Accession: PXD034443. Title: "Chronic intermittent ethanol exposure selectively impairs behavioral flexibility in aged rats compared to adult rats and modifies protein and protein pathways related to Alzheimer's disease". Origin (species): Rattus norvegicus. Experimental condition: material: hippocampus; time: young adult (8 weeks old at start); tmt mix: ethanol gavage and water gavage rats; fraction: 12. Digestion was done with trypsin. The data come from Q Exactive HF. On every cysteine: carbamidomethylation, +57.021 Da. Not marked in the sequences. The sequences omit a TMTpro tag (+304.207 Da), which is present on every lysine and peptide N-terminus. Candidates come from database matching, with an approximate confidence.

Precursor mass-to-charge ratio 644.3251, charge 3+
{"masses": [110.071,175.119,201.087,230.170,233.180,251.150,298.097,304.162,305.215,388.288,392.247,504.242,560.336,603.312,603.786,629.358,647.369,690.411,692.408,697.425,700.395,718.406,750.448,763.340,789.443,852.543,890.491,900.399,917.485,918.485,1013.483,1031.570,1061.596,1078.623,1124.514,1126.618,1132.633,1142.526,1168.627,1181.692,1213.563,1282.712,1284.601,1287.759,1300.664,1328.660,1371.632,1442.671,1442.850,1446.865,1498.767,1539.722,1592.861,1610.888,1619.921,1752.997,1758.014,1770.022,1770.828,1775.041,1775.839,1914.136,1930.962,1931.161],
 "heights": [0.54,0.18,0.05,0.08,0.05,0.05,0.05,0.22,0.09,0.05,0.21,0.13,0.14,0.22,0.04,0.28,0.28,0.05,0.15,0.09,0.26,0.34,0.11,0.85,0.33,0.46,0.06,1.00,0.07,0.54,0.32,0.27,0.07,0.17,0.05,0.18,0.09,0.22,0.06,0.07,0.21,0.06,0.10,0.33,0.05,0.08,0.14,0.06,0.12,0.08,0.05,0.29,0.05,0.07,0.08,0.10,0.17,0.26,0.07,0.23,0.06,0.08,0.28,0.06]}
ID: SPASAAELHCVAEER
Confidence in the match: 0.99
Share of listed intensity explained: 70%
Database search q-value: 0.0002
Protein match: Adenomatous polyposis coli protein (Apc, P70478)
Location: 903-917
Stretches of unproven order: none
Matched peaks:
110.071 → imm H
175.119 → y1
201.087 → int. AE
251.150 → int. LH
298.097 → int. HC
304.162 → y2
305.215 → whole tag
392.247 → b1
504.242 → y4
560.336 → b3
603.312 → y5
629.358 → b4-H2O
647.369 → b4
690.411 → a5
700.395 → b5-H2O
718.406 → b5
763.340 → y6
789.443 → b6
890.491 → a7
900.399 → y7
918.485 → b7
1013.483 → y8
1031.570 → b8
1124.514 → y9-H2O
1142.526 → y9
1168.627 → b9
1213.563 → y10
1284.601 → y11
1300.664 → a10
1328.660 → b10
1371.632 → y12
1442.671 → y13
1498.767 → b12
1539.722 → y14
1930.962 → prec